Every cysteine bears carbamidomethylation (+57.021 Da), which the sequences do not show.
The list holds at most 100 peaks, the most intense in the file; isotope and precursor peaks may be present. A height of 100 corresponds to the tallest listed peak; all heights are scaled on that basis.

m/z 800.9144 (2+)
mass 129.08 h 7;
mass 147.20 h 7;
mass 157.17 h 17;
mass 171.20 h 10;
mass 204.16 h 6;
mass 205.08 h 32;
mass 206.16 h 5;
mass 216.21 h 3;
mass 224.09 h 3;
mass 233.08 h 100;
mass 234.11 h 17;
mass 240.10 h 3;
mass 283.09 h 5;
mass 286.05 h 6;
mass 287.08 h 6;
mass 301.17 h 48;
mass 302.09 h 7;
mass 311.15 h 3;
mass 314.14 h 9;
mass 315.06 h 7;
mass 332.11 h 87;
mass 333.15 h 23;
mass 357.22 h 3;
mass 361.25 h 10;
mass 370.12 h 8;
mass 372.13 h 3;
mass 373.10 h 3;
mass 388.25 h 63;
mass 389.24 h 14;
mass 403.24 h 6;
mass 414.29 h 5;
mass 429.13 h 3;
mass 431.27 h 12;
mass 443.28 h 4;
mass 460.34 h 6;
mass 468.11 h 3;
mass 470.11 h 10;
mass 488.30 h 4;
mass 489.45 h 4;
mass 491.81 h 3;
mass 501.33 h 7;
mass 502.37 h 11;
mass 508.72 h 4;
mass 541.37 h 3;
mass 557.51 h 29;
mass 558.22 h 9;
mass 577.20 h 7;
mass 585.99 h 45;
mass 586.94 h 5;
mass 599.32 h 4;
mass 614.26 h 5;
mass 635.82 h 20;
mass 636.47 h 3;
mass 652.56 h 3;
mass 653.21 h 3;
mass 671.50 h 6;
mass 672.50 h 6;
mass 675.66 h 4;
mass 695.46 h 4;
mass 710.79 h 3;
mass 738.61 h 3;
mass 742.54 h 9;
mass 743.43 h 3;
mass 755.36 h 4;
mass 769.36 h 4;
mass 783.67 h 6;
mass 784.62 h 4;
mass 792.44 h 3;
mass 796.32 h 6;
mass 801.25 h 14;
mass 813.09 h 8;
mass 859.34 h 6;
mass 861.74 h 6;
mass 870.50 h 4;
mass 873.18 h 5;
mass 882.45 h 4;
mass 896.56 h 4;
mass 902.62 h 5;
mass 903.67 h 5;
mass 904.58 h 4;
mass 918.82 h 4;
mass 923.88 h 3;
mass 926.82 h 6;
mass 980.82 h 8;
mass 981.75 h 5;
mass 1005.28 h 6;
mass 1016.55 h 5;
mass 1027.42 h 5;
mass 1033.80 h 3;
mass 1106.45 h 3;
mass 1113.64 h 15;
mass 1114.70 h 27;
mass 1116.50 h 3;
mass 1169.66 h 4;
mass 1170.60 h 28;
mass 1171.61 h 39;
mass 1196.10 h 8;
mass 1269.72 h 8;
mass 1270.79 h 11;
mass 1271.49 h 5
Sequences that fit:
  TMVVGPNCAGIISPGK - 99%
PTMs: only the fixed ones; Molecular formula: C68H117N19O21S2; Calculated monoisotopic mass: 1599.8113 Da; Protein: Succinate--CoA ligase [ADP-forming] subunit alpha (mtkB, A0A1S1P988); Location: 121-136; Taxon: Methylorubrum extorquens; Precursor neutral mass: 1599.814 Da
Ion assignments: y1-H2O at 129.08, y1 at 147.20, y2 at 204.16, a2 at 205.08, b2 at 233.08, y3 at 301.17, b3-H2O at 314.14, b3 at 332.11, y4 at 388.25, y4 M+1 at 389.24, a4 at 403.24, b4 at 431.27, a5 at 460.34, b5 at 488.30, y5 at 501.33, y11²⁺ at 557.51, y12²⁺ at 585.99, y13²⁺ at 635.82, y8 at 742.54, y8 M+1 at 743.43, b8 at 859.34, y10 at 1016.55, y11 at 1113.64, y12 at 1170.60, y13 at 1269.72

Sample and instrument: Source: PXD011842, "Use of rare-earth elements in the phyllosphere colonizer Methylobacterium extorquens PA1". Material from Methylorubrum extorquens PA1 was analysed. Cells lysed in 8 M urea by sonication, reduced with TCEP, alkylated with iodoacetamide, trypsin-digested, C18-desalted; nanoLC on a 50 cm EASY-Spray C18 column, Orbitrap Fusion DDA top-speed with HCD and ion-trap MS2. Conditions of this sample: strain: PA1; material: bacterial cells. The peptides result from digestion with trypsin. Recorded with HCD fragmentation (instrument: Orbitrap Fusion). Expect fragment mass errors of up to 0.5 m/z.